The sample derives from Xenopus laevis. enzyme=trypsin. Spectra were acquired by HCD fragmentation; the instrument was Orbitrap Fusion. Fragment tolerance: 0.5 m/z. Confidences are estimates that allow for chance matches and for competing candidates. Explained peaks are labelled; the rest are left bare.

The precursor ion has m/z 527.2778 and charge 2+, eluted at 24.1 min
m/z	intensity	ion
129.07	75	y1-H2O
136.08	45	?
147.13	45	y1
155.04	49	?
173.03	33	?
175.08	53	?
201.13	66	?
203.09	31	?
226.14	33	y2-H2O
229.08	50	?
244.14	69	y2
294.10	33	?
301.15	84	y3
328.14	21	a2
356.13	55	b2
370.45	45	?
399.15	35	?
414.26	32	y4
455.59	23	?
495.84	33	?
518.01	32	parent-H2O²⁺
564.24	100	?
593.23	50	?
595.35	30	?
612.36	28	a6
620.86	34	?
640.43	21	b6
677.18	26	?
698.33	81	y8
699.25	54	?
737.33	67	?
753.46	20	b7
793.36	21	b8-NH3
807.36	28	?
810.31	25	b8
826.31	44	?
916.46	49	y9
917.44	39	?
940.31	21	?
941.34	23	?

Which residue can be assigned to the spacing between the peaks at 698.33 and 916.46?
The match is tryptophan (W) with dioxidation: gap 218.13, residue mass 218.07.

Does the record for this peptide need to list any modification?
Yes (dioxidation on W2).

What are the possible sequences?
HW(+31.99)GGGILGPK (fairly confident, 90%)

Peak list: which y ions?
y1, y2, y3, y4, y8 and y9.